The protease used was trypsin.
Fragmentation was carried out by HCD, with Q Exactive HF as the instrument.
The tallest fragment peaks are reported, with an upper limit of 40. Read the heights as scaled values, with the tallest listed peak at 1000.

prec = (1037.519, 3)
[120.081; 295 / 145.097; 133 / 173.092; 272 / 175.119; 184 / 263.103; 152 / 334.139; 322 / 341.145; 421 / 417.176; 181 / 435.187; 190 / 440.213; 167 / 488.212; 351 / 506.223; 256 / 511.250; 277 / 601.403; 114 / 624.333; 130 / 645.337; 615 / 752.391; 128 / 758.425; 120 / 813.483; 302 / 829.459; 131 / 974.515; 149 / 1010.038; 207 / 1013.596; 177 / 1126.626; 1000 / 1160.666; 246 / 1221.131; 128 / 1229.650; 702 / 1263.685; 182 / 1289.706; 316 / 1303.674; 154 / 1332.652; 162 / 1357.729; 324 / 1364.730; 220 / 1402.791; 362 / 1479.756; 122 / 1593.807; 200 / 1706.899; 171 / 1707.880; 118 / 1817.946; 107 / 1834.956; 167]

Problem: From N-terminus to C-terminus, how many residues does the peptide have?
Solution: Residue count: 28.

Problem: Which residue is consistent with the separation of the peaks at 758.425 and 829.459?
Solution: The gap is 71.034, which matches alanine (A), residue mass 71.037.

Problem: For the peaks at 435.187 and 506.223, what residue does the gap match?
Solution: The difference is 71.036, which corresponds to alanine (A), residue mass 71.037.

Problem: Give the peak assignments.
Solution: 175.119 (y1+ +R), 645.337 (y5+), 758.425 (y6+ +I), 829.459 (y7+ +A), 1126.626 (y10+ +PSL), 1263.685 (y11+ +H), 1364.730 (y12+ +T), 1479.756 (y13+ +D), 1593.807 (y14+ +N), 1706.899 (y15+ +L), 1834.956 (y16+ +Q), 974.515 (y17++ +I), 1010.038 (y18++ +A), 1229.650 (y22++), 173.092 (b2+ +TA), 435.187 (b4+ +FD), 506.223 (b5+ +A), 1221.131 (y22-NH3++), 417.176 (b4-H2O+), 488.212 (b5-H2O+), 145.097 (a2+), 263.103 (int(FD)), 334.139 (int(AFD)), 341.145 (int(PDQ)), 440.213 (int(PDQV)), 511.250 (int(PDQVA)), 624.333 (int(PDQVAI)), 120.081 (imm(F))

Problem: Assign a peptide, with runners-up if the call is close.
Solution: TAFDAFPDQVAIQLNDTHPSLAIPELMR [secure]

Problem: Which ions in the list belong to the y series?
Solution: y1, y5, y6, y7, y10, y11, y12, y13, y14, y15, y16, y17, y18 and y22.